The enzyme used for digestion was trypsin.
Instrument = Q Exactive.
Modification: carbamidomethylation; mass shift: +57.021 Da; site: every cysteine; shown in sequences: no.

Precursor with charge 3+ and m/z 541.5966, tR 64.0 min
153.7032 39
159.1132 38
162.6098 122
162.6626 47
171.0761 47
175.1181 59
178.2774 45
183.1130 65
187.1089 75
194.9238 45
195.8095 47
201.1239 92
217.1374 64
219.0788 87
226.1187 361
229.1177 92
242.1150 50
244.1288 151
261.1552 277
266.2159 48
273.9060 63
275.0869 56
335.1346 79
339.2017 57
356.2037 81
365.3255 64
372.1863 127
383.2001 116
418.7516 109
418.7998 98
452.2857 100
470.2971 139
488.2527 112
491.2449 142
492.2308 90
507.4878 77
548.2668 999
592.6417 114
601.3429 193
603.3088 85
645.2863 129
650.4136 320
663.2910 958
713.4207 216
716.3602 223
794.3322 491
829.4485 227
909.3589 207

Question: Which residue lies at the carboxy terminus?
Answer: K, that is, lysine.

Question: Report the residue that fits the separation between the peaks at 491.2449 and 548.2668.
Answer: Spacing 57.0219 -> glycine (G), residue mass 57.0215.

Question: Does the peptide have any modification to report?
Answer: No, there is none to report.

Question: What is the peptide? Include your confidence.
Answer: IDKLMLDMDGTENK
Estimated confidence: near certain

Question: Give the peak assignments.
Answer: y2 +NK 261.16, y4 +TE 491.24, y5 +G 548.27, y6 +D 663.29, y7 +M 794.33, y8 +D 909.36, b2 +ID 229.12, b4 +KL 470.30, b7 +MLD 829.45, y2-NH3 244.13, y3-H2O 372.19, y6-H2O 645.29, b3-H2O 339.20, b4-H2O 452.29, a2 201.12, int. DKLM 488.25

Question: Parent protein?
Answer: phosphopyruvate hydratase (LOC113068891, A0A6P6MM24, Carassius auratus), residues 90 to 103 (other genes whose proteins hold it: 1).

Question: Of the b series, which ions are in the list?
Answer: b2, b4 and b7.

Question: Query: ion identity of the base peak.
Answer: mz=548.2668; ion=y5; description=the last 5 residues (GTENK), charge 1+

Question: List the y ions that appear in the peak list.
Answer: y2, y4, y5, y6, y7 and y8.